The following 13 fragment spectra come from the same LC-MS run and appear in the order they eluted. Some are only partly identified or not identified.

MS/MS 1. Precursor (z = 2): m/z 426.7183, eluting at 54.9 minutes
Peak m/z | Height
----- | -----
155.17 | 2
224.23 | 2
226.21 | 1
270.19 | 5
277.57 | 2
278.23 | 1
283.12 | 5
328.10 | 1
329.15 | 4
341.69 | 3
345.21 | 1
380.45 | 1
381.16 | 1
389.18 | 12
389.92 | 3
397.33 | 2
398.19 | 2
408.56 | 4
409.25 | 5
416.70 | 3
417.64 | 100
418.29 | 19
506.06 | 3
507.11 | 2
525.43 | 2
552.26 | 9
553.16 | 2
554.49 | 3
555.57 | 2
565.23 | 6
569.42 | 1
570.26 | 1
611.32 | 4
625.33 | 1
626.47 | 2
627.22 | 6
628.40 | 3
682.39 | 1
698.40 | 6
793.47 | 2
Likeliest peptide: GPAGPQGP[Oxidation]R
How sure: 70%
Assigned peaks:
* 155.17 = b2
* 270.19 = y2-18
* 283.12 = b4
* 398.19 = y8^2+
* 417.64 = precursor-18^2+
* 552.26 = y5-18
* 553.16 = y5-18 iso1
* 565.23 = b7
* 627.22 = y6
* 628.40 = y6 iso1
* 698.40 = y7

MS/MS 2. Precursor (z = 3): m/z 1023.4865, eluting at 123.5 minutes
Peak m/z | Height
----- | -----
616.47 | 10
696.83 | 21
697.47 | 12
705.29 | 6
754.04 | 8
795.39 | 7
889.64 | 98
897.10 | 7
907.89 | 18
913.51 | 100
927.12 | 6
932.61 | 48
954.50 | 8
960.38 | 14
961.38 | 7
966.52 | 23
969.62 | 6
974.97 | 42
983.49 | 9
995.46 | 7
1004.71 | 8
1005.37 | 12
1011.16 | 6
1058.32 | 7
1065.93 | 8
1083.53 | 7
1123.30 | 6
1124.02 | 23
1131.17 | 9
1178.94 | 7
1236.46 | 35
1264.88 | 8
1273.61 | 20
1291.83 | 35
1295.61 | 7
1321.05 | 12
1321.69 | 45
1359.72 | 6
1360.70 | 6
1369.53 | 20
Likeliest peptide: GDTGPP[Oxidation]GPQGLQGLP[Oxidation]GTGGPP[Oxidation]GENGKP[Oxidation]GEPGPK
How sure: 15%
Also possible: GDTGPP[Oxidation]GPQGLQGLP[Oxidation]GTGGPP[Oxidation]GENGKPGEP[Oxidation]GPK (confidence 15%); GDTGPP[Oxidation]GPQGLQGLP[Oxidation]GTGGPPGENGKP[Oxidation]GEP[Oxidation]GPK (confidence 5%)
Same sequence; the site is what is uncertain.
Assigned peaks, taking the likeliest candidate:
* 696.83 = y14^2+
* 697.47 = y7
* 754.04 = y16^2+
* 889.64 = y19^2+
* 913.51 = y29^3+
* 932.61 = y30^3+
* 974.97 = y21^2+
* 1004.71 = y32^3+
* 1124.02 = y24^2+
* 1236.46 = y26^2+
* 1264.88 = y27^2+
* 1273.61 = b14-18
* 1291.83 = b14
* 1295.61 = y13
* 1321.05 = y28^2+
* 1360.70 = y29-18^2+
* 1369.53 = y29^2+

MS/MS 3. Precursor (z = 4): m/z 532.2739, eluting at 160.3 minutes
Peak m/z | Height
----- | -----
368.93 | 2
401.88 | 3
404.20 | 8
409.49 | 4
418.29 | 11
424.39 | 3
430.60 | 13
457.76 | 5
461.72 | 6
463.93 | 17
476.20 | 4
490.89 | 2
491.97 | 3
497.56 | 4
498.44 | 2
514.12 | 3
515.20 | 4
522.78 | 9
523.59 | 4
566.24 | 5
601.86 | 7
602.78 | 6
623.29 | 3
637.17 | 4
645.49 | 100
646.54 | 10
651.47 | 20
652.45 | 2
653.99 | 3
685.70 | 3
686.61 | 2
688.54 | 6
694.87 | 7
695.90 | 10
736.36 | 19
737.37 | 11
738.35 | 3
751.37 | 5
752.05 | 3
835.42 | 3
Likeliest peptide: ATIHVDVVSAEHEIFSGNAK selected as M+2
How sure: 99%
Calculated mass: 2123.0647 Da
Assigned peaks:
* 418.29 = b8^2+
* 430.60 = y12^3+
* 463.93 = y13^3+ or b13^3+
* 476.20 = y5
* 566.24 = y10^2+
* 601.86 = y11^2+
* 623.29 = y6
* 645.49 = y12^2+
* 651.47 = y18^3+
* 736.36 = y7 or b7
* 751.37 = b14^2+
* 835.42 = b8

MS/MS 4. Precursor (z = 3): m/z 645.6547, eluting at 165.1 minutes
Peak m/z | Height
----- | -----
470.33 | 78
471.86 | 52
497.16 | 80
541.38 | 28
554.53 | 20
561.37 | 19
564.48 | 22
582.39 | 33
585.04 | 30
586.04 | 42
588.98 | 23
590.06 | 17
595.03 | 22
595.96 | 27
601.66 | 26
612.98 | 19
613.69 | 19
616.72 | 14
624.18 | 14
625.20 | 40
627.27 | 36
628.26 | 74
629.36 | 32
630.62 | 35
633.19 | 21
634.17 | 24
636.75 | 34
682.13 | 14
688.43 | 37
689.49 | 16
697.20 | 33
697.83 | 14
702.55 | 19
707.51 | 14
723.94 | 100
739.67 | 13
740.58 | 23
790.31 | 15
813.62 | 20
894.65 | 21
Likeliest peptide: NPDAVFYGGAEGQSAPLLK selected as M+1
How sure: 55%
Also possible: N[Deamidated]PDAVFYGGAEGQSAPLLK (confidence 30%)
Deamidation and a 13C precursor both add about 1 Da.
Assigned peaks, taking the likeliest candidate:
* 470.33 = y4
* 471.86 = y9^2+
* 497.16 = b5
* 541.38 = y5
* 561.37 = b11^2+
* 564.48 = y12^2+
* 628.26 = y6
* 629.36 = y6 iso1
* 688.43 = b14-18^2+
* 697.20 = b14^2+
* 723.94 = b15-18^2+
* 790.31 = b7-17
* 813.62 = y8
* 894.65 = b18^2+

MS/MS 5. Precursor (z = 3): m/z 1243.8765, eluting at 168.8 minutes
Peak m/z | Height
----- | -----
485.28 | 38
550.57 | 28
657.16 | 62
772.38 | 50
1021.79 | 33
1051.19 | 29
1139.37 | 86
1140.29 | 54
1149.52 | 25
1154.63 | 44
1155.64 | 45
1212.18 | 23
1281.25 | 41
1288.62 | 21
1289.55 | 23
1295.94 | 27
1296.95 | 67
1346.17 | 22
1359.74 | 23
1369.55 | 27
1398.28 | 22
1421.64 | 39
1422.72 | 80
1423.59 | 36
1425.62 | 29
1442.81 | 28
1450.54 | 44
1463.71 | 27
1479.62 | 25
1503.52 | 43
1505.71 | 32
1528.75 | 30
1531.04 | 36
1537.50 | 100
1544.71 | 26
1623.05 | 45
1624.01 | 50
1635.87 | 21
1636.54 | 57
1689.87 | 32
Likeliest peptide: no peptide assigned

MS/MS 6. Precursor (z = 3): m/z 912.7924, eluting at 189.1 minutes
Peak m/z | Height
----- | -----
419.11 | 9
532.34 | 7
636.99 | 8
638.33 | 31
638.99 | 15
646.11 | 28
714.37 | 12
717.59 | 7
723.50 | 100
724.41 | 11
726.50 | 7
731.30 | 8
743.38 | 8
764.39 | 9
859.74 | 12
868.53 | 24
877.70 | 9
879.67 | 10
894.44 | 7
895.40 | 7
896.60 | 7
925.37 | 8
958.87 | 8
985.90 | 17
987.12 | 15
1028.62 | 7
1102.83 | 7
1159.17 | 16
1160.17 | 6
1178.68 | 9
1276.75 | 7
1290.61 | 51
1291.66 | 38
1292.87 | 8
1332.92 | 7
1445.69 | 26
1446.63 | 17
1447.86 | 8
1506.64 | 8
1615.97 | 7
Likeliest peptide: none found

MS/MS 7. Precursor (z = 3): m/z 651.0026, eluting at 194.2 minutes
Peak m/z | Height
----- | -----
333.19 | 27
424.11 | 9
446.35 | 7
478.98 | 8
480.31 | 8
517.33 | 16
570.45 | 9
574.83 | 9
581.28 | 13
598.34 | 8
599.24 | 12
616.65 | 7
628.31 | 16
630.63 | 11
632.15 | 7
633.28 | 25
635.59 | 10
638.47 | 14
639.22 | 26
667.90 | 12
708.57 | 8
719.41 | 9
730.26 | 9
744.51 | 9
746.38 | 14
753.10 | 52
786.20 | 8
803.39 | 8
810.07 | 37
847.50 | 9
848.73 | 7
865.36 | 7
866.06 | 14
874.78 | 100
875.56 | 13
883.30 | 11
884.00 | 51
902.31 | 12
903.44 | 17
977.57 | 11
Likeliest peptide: AIADNIGFTAETTQAIWK selected as M+1
How sure: 95%
Calculated mass: 1948.9894 Da
Assigned peaks:
* 333.19 = y2
* 446.35 = y3
* 478.98 = b10-18^2+
* 517.33 = y4
* 574.83 = y10^2+
* 581.28 = b6-17
* 598.34 = b6
* 628.31 = y5-17
* 708.57 = b14-18^2+
* 746.38 = y6
* 753.10 = b15^2+
* 847.50 = y7
* 883.30 = y16^2+
* 902.31 = b17^2+
* 903.44 = b9

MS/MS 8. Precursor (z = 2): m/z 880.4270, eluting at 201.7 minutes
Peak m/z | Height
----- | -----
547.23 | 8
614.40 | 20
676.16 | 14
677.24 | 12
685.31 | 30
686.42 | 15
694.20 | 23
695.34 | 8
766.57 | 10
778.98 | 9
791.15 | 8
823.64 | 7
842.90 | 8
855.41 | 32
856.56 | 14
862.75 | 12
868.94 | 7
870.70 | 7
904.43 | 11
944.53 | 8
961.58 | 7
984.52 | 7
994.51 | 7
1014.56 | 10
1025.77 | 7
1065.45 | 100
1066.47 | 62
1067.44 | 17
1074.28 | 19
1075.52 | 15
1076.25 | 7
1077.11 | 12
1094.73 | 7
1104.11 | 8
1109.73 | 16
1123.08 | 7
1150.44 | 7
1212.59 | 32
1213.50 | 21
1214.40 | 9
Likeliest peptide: MAASGEFPIGIAFEYR selected as M+1
How sure: 99%
Calculated mass: 1757.8447 Da
Assigned peaks:
* 547.23 = b6
* 614.40 = y4
* 676.16 = b7-18
* 685.31 = y5
* 686.42 = y5 iso1
* 694.20 = b7
* 695.34 = b7 iso1
* 778.98 = y14^2+
* 855.41 = y7
* 856.56 = y7 iso1
* 904.43 = b9
* 961.58 = b10
* 1065.45 = y9
* 1066.47 = y9 iso1
* 1212.59 = y10
* 1213.50 = y10 iso1

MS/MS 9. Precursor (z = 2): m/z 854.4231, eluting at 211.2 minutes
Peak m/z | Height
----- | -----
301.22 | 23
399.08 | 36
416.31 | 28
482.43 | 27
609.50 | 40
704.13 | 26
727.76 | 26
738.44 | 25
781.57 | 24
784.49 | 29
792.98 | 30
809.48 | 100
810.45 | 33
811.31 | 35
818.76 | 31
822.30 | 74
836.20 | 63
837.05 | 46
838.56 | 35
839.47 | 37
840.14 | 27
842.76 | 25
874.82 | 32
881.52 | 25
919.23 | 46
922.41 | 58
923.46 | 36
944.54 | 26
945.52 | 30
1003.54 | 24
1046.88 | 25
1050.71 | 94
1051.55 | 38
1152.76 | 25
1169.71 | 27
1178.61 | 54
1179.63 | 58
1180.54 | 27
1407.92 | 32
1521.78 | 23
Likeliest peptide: WNDIQQIAEALYDK selected as M+1
How sure: 99%
Calculated mass: 1705.8312 Da
Assigned peaks:
* 301.22 = b2
* 416.31 = b3
* 609.50 = y5
* 704.13 = y12^2+
* 738.44 = y6
* 809.48 = y7
* 810.45 = y7 iso1
* 881.52 = b7-17
* 1050.71 = y9
* 1051.55 = y9 iso1
* 1152.76 = b10-17
* 1169.71 = b10
* 1178.61 = y10

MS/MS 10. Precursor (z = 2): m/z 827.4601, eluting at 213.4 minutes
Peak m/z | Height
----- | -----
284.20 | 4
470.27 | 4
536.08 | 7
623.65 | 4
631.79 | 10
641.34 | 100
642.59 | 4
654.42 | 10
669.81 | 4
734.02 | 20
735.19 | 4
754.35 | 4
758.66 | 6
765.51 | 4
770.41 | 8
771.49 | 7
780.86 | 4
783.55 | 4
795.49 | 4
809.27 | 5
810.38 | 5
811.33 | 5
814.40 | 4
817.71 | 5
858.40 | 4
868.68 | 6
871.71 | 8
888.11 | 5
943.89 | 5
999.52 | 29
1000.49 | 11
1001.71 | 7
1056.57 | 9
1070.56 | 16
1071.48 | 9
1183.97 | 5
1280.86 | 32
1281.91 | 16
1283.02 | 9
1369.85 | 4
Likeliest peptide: DAWPIAGATFILLHK selected as M+1
How sure: 99%
Calculated mass: 1651.9086 Da
Assigned peaks:
* 284.20 = y2
* 470.27 = b4
* 536.08 = y10^2+
* 623.65 = y5
* 641.34 = y12^2+
* 654.42 = b6
* 734.02 = y13^2+
* 770.41 = y6
* 871.71 = y7
* 999.52 = y9
* 1000.49 = y9 iso1
* 1070.56 = y10
* 1071.48 = y10 iso1
* 1183.97 = y11
* 1280.86 = y12
* 1281.91 = y12 iso1
* 1369.85 = b13

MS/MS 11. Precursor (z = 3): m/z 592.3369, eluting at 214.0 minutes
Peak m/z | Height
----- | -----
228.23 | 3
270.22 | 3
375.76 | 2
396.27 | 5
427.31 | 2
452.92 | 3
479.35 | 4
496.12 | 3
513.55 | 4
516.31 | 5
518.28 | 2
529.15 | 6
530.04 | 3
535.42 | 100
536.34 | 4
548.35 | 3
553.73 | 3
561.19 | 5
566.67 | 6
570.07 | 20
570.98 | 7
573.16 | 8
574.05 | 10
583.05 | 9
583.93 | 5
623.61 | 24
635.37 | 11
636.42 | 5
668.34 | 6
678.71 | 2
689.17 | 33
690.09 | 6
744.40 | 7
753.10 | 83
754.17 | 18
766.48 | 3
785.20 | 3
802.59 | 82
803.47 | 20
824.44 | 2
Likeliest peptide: GIVQMLDLLRPVYEK selected as M+1
How sure: 99%
Calculated mass: 1772.9859 Da
Assigned peaks:
* 270.22 = b3
* 452.92 = y7^2+
* 529.15 = b5
* 530.04 = b5 iso1
* 535.42 = y13^3+
* 570.07 = b10^2+
* 573.16 = y14^3+
* 623.61 = y10^2+
* 635.37 = y5
* 636.42 = y5 iso1
* 689.17 = y11^2+
* 753.10 = y12^2+
* 802.59 = y13^2+

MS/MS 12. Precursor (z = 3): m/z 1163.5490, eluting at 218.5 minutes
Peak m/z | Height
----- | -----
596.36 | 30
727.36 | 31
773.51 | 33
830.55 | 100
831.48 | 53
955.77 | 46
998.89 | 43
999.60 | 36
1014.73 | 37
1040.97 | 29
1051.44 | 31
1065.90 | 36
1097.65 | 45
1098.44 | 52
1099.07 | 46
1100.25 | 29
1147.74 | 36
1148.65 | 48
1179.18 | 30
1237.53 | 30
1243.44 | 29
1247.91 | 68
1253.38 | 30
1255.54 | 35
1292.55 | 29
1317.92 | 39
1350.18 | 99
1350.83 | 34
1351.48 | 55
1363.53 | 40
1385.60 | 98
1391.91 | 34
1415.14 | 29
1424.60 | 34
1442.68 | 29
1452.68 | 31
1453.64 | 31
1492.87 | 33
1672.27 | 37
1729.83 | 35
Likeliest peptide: NDVNYLAGFGGALAQ[Deamidated]SPSDASPEEGPLPGDLETAK
How sure: 45%
Also possible: NDVNYLAGFGGALAQSPSDASPEEGPLPGDLETAK selected as M+1 (confidence 30%)
Deamidation and a 13C precursor both add about 1 Da.
Assigned peaks, taking the likeliest candidate:
* 830.55 = y8
* 831.48 = y8 iso1
* 955.77 = y19^2+
* 998.89 = y20^2+
* 1051.44 = b10
* 1097.65 = y11
* 1099.07 = y22^2+
* 1247.91 = y26^2+
* 1292.55 = b13
* 1350.18 = y28^2+
* 1363.53 = b14
* 1385.60 = y29^2+
* 1442.68 = y30^2+
* 1452.68 = y14
* 1453.64 = y14 iso1
* 1492.87 = b15

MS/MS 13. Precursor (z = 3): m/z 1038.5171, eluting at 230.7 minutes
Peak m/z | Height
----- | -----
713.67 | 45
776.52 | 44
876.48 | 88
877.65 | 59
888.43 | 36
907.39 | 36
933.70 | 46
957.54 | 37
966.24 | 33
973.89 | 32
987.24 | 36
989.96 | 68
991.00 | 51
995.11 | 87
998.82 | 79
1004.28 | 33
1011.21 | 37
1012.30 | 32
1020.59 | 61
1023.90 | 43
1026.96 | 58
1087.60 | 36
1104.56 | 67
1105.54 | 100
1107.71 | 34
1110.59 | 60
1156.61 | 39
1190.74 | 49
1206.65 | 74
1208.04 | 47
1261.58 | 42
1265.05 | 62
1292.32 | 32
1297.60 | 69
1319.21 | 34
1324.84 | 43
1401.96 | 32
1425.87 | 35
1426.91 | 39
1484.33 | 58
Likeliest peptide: unidentified

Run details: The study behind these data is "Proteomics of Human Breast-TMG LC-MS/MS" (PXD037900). The study characterises the proteome of decellularized normal human breast tissue extracellular matrix and the tissue matrix gel hydrogel derived from it, to check that the hydrogel preserves native matrix proteins, especially collagens. Breast tissue from two mastectomy patients was decellularized, freeze-dried and analysed by LC-MS/MS. These runs cover the decellularized matrix samples. Triton X-100 decellularization, freeze-drying; urea/ProteaseMAX solubilization, DTT/chloroacetamide, trypsin/LysC digestion, C18 SPE cleanup; nanoLC (PepMap C18) on LTQ-Orbitrap Elite, data-dependent MS/MS. Digestion protease: trypsin. Fragmentation: CID. Expect fragment mass errors of up to 0.5 m/z.